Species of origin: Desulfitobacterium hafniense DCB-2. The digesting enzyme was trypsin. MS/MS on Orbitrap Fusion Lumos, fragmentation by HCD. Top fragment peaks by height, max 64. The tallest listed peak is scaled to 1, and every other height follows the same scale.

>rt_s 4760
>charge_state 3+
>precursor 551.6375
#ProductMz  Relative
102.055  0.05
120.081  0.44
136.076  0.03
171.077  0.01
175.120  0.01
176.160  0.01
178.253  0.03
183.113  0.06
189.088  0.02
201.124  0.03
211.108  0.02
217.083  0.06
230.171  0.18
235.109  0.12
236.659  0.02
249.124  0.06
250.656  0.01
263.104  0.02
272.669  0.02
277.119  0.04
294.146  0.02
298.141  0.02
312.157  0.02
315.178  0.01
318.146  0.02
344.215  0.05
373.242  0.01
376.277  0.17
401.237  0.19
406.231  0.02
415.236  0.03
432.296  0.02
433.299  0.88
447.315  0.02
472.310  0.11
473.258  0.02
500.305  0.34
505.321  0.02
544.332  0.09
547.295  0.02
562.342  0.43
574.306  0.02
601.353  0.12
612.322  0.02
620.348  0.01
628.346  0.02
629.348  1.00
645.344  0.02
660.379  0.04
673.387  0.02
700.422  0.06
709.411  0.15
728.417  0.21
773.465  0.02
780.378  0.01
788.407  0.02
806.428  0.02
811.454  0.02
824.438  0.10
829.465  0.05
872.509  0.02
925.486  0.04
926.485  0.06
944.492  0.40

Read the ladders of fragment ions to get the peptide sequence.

The precursor, m/z 551.6375 with charge state 3+, has neutral mass 1651.891 Da.

y series, C-terminal residue first, counted from water plus a proton (19.018):
y1 376.277: +357.259 = K(+229.16)
y2 433.299: +57.022 = G
y3 562.342: +129.043 = E
y4 709.411: +147.069 = F
y5 824.438: +115.027 = D
y6 925.486: +101.048 = T
Final y -> MH+: 727.41 = a stretch of undetermined residues

The b series goes from the N-terminus, and its starting value is a proton (1.007):
b1 344.215: +343.208 = N with the terminal +229.16
b2 401.237: +57.022 = G
b3 500.305: +99.068 = V
b4 629.348: +129.043 = E
b5 728.417: +99.069 = V
b6 829.465: +101.048 = T
b7 944.492: +115.027 = D

The matched sequence, [+229.1629]-NGVEVTDFEGK[+229.1629], has a theoretical mass of 1651.882 Da.

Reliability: 99%
Peaks accounted for: 629.348 b4, 433.299 y2, 120.081 F immonium, 562.342 y3, 944.492 b7, 500.305 b3, 728.417 b5, 401.237 b2, 230.171 cleaved tag, 376.277 y1, 709.411 y4, 235.109 int. DF-28, 601.353 a4, 472.310 a3, 824.438 y5, 544.332 y3-18, 700.422 a5, 926.485 b7-18, 217.083 int. TD, 249.124 int. FE-28, 183.113 int. VT-18, 829.465 b6, 102.055 E immonium, 344.215 b1, 277.119 int. FE, 925.486 y6, 201.124 int. VT, 811.454 b6-18, 263.104 int. DF, 189.088 int. TD-28, 612.322 b4-17, 272.669 y3-18^2+, 806.428 y5-18, 373.242 a2